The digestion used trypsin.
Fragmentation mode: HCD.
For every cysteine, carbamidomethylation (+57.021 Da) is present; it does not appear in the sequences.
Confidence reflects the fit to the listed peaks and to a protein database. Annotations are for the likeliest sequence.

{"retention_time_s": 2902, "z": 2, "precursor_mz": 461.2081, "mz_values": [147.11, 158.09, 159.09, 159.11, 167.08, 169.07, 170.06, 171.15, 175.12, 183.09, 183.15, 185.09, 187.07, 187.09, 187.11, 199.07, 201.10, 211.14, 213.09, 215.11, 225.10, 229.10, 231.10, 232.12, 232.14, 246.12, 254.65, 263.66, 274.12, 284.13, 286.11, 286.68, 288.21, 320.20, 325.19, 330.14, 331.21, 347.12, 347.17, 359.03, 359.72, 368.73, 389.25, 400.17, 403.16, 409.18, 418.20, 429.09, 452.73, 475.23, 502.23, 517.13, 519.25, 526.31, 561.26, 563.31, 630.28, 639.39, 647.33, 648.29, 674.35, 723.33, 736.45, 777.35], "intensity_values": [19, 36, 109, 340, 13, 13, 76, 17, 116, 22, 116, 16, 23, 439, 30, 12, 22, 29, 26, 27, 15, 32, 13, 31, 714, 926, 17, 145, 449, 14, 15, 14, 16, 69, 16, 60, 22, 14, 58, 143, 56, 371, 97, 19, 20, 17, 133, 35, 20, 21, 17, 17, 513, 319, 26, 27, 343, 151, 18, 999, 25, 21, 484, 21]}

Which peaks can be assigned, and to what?
175.12 [y1+ +R]; 232.14 [y2+ +G]; 347.17 [y3+ +D]; 418.20 [y4+ +A]; 519.25 [y5+ +T]; 648.29 [y6+ +E]; 274.12 [b2+ +SW]; 403.16 [b3+ +E]; 158.09 [y1-NH3+]; 215.11 [y2-NH3+]; 330.14 [y3-NH3+]; 630.28 [y6-H2O+]; 409.18 [y7-NH3++]; 246.12 [a2+]; 187.07 [internal AD]; 213.09 [internal ET-H2O]; 231.10 [internal ET]; 159.09 [imm. W]

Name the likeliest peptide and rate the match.
SWETADGR
Reliability: 99%
Apparently also in the isolation window: SVPLHTLR [z=2] - 288.21 [y2+]; 389.25 [y3+]; 526.31 [y4+]; 639.39 [y5+]; 736.45 [y6+]